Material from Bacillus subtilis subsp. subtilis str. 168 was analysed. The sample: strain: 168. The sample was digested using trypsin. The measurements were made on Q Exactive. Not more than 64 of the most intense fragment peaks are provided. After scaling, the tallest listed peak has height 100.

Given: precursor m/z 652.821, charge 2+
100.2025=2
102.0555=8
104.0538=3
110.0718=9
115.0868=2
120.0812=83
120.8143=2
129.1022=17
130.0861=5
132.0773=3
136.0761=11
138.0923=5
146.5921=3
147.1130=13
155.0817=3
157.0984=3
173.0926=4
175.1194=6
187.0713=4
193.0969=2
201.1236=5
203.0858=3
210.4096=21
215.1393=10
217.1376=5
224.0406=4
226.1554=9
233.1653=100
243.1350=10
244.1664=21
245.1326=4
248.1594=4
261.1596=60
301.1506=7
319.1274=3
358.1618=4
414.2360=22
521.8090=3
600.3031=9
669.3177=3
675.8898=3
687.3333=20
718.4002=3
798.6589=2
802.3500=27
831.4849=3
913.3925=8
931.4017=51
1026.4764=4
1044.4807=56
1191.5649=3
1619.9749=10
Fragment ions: E immonium at 102.06, F immonium at 120.08, y1-H2O+ at 129.10, y1-NH3+ at 130.09, y1+ at 147.11, internal GE at 187.07, internal IE-CO at 215.14, a2+ at 233.17, internal IE at 243.14, b2+ at 261.16, y3+ at 301.15, internal IED at 358.16, y4+ at 414.24, y6+ at 600.30, y7-H2O+ at 669.32, y7+ at 687.33, y8+ at 802.35, y9-H2O+ at 913.39, y9+ at 931.40, y10-H2O+ at 1026.48, y10+ at 1044.48, y11+ at 1191.56
Top candidate: LFIEDSGELN[Ammonia-loss]GK (medium, 75%)
Neutral mass: 1303.627 Da